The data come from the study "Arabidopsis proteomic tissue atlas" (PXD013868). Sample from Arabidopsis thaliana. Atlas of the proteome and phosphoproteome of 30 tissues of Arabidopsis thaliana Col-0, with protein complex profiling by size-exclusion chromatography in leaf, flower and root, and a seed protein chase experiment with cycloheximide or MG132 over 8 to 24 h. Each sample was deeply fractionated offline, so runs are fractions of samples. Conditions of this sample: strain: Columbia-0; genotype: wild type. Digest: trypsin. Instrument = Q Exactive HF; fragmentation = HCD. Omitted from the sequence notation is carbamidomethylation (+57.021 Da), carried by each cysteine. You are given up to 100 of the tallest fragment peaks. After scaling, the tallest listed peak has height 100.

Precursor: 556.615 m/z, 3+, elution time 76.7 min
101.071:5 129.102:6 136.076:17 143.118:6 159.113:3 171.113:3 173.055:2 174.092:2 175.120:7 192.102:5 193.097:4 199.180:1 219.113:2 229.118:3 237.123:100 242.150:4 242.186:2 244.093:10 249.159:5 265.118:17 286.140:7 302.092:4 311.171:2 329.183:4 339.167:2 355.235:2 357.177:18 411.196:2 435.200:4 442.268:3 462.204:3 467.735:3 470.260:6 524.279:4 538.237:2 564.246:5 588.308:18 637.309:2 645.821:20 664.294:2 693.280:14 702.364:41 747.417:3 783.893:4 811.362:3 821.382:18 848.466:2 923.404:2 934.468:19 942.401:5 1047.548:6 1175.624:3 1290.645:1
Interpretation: TYLDGAILKEEMER, 0.99
Modified residues: none | Elemental formula: C72H118N18O25S | Theoretical neutral mass: 1666.8236 Da | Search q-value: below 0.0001 | Precursor neutral mass: 1666.823 Da | Residues the ladder does not order: G5-A6, M12-E13
Identified fragments: 175.120 y1, 435.200 y3, 564.246 y4, 693.280 y5, 821.382 y6, 411.196 y6^2, 934.468 y7, 467.735 y7^2, 1047.548 y8, 524.279 y8^2, 1175.624 y10, 588.308 y10^2, 1290.645 y11, 645.821 y11^2, 702.364 y12^2, 783.893 y13^2, 265.118 b2, 637.309 y11-NH3^2, 237.123 a2, 173.055 internal-DG, 229.118 internal-LD, 242.150 internal-GAI, 242.186 internal-LK, 244.093 internal-DGA, 286.140 internal-LDG, 355.235 internal-GAIL, 357.177 internal-LDGA, 136.076 imm(Y)